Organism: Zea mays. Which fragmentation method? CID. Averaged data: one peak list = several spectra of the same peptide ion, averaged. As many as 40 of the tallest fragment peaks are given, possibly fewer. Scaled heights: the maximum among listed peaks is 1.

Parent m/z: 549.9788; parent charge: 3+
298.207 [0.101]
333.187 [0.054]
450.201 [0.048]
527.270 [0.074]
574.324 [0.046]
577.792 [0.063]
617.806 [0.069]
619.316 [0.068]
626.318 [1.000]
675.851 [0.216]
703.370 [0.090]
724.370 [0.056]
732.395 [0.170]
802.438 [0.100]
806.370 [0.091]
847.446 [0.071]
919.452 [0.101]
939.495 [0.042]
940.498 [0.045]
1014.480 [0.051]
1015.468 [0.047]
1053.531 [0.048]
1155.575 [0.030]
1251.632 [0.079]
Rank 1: AILVPTNHVEQLWK - 0.99
Modifications: none
Bond coverage: 10 of 13
Marked peaks:
b3	298.207
y2	333.187
internal PTNH	450.201
y8(2+)	527.270
y4	574.324
y9(2+)	577.792
y10-17(2+)	617.806
y10(2+)	626.318
y11(2+)	675.851
y5	703.370
y12(2+)	732.395
y6	802.438
y7	939.495
y7 M+1	940.498
y8	1053.531
y10	1251.632